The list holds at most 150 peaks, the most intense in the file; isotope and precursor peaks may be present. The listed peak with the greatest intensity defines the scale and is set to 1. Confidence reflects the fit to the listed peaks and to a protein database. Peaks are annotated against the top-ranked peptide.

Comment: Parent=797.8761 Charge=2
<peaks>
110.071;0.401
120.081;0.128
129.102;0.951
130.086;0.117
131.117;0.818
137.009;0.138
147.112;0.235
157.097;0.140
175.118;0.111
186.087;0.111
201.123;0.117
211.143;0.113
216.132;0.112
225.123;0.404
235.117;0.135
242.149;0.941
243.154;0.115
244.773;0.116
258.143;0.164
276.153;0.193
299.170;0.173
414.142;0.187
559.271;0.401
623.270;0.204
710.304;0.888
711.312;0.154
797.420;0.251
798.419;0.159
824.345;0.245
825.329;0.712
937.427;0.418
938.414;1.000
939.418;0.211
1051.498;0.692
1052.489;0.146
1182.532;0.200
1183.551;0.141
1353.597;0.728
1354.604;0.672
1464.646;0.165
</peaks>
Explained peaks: 147.11 = y(1) +K, 276.15 = y(2) +E, 623.27 = y(5) +SME, 710.30 = y(6) +S, 825.33 = y(7) +N(+0.98), 938.41 = y(8) +L, 1051.50 = y(9) +L, 1182.53 = y(10) +M, 1353.60 = y(12) +GN, 242.15 = b(2) +LQ, 299.17 = b(3) +G, 129.10 = y(1)-H2O, 130.09 = y(1)-NH3, 258.14 = y(2)-H2O, 1464.65 = y(13)-NH3, 225.12 = b(2)-NH3, 186.09 = int. QG, 243.15 = b(2) iso1, 711.31 = y(6) iso1, 939.42 = y(8) iso1, 1354.60 = y(12) iso1
What it could be:
1) LQGNMLLN(+0.98)SSMEEK (confidence 0.98)
PTMs: deamidation on N8
Formula: C65H111N17O25S2
Calculated monoisotopic mass: 1593.7378 Da
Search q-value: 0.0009
Neutral mass: 1593.738 Da

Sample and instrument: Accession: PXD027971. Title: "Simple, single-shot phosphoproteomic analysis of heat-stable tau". The study's record names Macaca mulatta and Rattus norvegicus. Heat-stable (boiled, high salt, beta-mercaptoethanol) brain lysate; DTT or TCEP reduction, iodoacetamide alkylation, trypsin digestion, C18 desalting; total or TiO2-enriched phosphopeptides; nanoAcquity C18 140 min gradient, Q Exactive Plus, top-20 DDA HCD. Experimental condition: material: dorsolateral prefrontal cortex; time: 28.6 years of age; age group: aged; extract: heat-stable fraction, total lysate (unenriched). The digestion used trypsin.